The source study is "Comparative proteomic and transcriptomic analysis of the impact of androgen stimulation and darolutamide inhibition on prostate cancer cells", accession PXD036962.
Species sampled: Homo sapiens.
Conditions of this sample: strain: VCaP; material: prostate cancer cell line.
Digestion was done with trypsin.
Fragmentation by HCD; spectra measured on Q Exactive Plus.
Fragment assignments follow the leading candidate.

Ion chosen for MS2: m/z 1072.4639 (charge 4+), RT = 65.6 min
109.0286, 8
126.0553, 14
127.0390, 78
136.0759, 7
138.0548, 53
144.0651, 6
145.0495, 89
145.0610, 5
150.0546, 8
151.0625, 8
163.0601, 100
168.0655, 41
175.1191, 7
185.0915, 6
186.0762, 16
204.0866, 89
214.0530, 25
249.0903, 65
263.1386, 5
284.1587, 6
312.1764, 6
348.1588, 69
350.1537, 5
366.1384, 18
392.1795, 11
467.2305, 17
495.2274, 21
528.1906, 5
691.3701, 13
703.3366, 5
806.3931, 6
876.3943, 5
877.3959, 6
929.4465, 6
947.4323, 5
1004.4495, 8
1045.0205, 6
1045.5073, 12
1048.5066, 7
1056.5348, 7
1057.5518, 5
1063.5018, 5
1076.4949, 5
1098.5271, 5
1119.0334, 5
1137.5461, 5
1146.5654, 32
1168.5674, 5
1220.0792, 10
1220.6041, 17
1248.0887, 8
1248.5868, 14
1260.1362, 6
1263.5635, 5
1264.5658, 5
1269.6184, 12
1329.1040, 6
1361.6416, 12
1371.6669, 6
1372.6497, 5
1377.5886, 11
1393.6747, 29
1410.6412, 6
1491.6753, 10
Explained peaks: -
Match: unidentified
Observed mass: 4285.826 Da